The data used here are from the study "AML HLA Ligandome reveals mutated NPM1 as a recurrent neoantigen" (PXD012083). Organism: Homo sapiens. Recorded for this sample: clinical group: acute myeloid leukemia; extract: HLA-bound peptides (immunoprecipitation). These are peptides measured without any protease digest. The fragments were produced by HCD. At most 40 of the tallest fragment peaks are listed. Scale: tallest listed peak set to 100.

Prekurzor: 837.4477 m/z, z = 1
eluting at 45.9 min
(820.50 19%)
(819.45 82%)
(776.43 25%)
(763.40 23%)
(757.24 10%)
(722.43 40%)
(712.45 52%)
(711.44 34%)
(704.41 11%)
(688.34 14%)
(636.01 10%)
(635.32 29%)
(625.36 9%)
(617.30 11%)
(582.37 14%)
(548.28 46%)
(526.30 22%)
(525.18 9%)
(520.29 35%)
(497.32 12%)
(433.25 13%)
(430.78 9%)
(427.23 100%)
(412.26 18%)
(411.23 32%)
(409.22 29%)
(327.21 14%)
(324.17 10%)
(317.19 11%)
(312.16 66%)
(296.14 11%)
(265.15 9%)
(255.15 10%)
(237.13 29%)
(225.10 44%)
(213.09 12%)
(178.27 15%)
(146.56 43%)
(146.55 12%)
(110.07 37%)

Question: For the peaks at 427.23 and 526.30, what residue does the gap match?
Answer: The residue matching the gap of 99.07 is valine (V), residue mass 99.07.

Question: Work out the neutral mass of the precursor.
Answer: Taking the proton mass 1.00728 off the m/z and then multiplying by 1 gives 836.440 Da.

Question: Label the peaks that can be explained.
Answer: y4 at 427.23, y5 +V at 526.30, y6 +V at 625.36, y7 +P at 722.43, b2 +DP at 213.09, b3 +V at 312.16, b4 +V at 411.23, b5 +H at 548.28, b6 +S at 635.32, y4-H2O at 409.22, y7-H2O at 704.41, b6-H2O at 617.30, b7-H2O at 688.34, a5 at 520.29, internal-HS at 225.10, internal-VH at 237.13, internal-HSA at 296.14, imm. H at 110.07

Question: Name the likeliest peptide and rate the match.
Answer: DPVVHSAL [almost certain, 99%]

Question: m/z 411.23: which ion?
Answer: m/z 411.23 = b4; the first 4 residues (DPVV), charge 1+.